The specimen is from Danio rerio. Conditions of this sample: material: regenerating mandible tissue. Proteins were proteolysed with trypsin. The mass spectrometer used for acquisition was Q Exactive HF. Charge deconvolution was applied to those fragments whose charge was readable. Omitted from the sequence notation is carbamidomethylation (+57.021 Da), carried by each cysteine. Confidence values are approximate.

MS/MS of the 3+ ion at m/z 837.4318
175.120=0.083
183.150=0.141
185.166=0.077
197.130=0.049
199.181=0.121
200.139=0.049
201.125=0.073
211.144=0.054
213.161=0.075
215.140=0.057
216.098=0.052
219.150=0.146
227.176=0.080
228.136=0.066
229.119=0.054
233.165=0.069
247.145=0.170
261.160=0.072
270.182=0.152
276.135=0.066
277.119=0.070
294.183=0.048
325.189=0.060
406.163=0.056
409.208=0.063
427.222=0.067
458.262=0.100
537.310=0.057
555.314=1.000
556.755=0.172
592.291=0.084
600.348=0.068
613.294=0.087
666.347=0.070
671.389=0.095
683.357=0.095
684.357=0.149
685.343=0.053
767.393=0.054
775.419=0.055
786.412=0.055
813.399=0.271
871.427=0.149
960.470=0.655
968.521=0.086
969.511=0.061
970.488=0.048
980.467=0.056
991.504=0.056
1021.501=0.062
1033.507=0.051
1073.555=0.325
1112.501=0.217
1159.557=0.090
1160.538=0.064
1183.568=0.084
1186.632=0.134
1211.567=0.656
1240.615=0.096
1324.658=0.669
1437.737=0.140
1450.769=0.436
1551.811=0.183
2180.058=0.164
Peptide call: FHGILDQGEDVLIIFEEPPVDK
Chance of being right: 90%
Modifications: none
Error: -0.2 ppm
Backbone bonds with an ion: 10 of 21
Organism: Danio rerio
Neutral mass: 2509.274 Da
Order not fixed by the main ion series: F1-D6, Q7-D10, P19-K22
Annotated peaks: 185.166 [internal VL-CO], 197.130 [internal PV], 199.181 [internal IL-CO], 201.125 [internal LD-CO], 213.161 [internal VL], 227.176 [internal IL], 229.119 [internal LD], 233.165 [internal IF-CO], 261.160 [internal IF], 277.119 [internal FE], 294.183 [internal PPV], 406.163 [internal FEE], 409.208 [internal PPVD], 458.262 [y4], 555.314 [y5], 556.755 [b10++], 666.347 [y6-H2O], 683.357 [b6], 684.357 [y6], 813.399 [y7], 960.470 [y8], 1073.555 [y9], 1112.501 [b10], 1183.568 [a11], 1186.632 [y10], 1211.567 [b11], 1324.658 [b12], 1437.737 [b13]